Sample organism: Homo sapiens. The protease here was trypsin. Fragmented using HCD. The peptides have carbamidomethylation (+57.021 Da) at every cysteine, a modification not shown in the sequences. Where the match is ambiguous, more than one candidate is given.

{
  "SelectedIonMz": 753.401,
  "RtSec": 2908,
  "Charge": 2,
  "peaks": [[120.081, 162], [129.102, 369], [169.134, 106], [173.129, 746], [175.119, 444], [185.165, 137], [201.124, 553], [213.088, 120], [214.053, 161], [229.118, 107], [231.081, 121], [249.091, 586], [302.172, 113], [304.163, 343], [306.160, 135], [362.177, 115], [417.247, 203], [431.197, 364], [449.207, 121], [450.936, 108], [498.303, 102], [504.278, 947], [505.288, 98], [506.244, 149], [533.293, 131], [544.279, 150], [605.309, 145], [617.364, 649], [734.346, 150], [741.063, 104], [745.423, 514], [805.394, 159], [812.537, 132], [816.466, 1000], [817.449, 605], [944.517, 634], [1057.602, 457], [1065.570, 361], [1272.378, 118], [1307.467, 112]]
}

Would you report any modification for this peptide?
Yes. Present: oxidation on M4.

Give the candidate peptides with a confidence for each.
1. TVTM(+15.99)LQAQLSLER	near certain, 99%

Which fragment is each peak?
y7 816.47
y4 504.28
a2 173.13
y5 617.36
y8 944.52
int TM(+15.99) 249.09
b2 201.12
y6 745.42
y9 1057.60
y1 175.12
b4-H2O 431.20
y2 304.16
y3 417.25
b5-H2O 544.28
int TM(+15.99)-H2O 231.08
b4 449.21
int TM(+15.99)L 362.18
b3 302.17